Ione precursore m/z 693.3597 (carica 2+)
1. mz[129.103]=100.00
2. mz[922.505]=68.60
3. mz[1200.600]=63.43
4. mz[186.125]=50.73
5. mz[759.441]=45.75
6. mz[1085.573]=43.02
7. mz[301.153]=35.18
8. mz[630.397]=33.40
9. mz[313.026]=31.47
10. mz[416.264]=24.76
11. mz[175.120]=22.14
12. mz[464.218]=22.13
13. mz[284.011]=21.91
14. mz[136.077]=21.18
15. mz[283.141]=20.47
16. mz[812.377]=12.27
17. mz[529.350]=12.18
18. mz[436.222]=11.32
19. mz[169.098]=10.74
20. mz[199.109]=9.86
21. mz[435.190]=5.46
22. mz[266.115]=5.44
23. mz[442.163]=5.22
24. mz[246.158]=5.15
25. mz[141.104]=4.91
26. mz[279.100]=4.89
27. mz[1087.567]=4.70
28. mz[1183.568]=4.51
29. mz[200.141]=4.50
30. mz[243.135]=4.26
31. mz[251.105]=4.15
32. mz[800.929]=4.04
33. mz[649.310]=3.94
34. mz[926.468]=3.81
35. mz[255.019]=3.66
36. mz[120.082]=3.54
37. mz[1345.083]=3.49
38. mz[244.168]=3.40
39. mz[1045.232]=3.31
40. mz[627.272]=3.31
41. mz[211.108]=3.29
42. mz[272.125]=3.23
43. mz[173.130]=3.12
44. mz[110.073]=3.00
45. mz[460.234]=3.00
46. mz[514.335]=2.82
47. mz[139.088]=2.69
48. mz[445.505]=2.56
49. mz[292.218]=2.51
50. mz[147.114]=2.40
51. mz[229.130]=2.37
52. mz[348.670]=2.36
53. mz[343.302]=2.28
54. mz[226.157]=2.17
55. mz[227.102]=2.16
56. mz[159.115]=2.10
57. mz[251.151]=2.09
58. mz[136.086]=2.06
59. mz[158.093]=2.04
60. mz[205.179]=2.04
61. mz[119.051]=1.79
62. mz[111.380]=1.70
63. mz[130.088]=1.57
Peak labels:
175.120  y1
246.158  y2
416.264  y4
529.350  y5
630.397  y6
759.441  y7
922.505  y8
1085.573  y9
1200.600  y10
186.125  b2
301.153  b3
464.218  b4
158.093  y1-17
229.130  y2-17
1183.568  y10-17
169.098  b2-17
283.141  b3-18
436.222  a4
251.105  int DY-28
279.100  int DY
442.163  int DYY
136.077  imm(Y)
Proposed peptide: GKDYYQ[Deamidated]TLGLAR
Confidence: firm, 99%
Molecular formula: C62H96N16O20
Precursor mass error: +4.4 ppm
Share of listed intensity explained: 64%
Cleavages seen: 9 of 11
Protein match: DnaJ homolog subfamily B member 1 (DNAJB1, P25685)
Location: 2-13
Species: Homo sapiens
Measured neutral mass: 1384.705 Da
Order taken from the database: G1-K2, G9-L10

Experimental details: Sample from Homo sapiens. Proteolytic enzyme: trypsin. Fragmentation by HCD.